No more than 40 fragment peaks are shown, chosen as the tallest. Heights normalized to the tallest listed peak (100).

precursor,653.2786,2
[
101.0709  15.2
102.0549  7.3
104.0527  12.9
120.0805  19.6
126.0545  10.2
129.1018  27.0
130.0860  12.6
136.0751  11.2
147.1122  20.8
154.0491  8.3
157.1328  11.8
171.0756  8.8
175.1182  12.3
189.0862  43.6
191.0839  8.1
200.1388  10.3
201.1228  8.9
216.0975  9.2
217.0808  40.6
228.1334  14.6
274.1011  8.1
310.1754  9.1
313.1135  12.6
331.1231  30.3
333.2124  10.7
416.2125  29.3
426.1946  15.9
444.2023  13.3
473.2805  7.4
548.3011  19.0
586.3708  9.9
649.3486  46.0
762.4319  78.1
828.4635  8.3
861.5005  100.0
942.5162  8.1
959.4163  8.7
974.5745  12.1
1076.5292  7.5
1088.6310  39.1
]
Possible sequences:
  MSQEM[Oxidation]MELYK	toss-up, 50%
  MSQEMM[Oxidation]ELYK	toss-up, 40%
Positional isomers that this scan does not fully resolve.
From protein: Membrane protein insertase YidC (yidC, Q9KVY4) | Neutral mass: 1304.543 Da
Ion assignments for the leading candidate: immonium Q at 101.0709 | immonium E at 102.0549 | immonium M at 104.0527 | y1-H2O at 129.1018 | y1-NH3 at 130.0860 | immonium Y at 136.0751 | y1 at 147.1122 | a2 at 191.0839 | y2 at 310.1754 | y7 at 959.4163

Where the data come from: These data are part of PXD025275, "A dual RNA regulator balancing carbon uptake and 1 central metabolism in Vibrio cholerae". organism=Vibrio cholerae O1 biovar El Tor str. N16961. Anti-FLAG co-immunoprecipitation from mid-log LB cultures; SP3 cleanup, reduction, alkylation, trypsin digestion; nanoLC on Acclaim PepMap C18 (50 cm) coupled to Q Exactive Plus; Proteome Discoverer SequestHT search. Recorded for this sample: material: cell lysate immunoprecipitate; genotype: wild type with SPA-tagged vcdP over-expression plasmid; treatment: anti-FLAG pull-down; medium: LB; time: mid-log phase. Digestion of the proteins employed trypsin. Which instrument and fragmentation? Q Exactive Plus and HCD.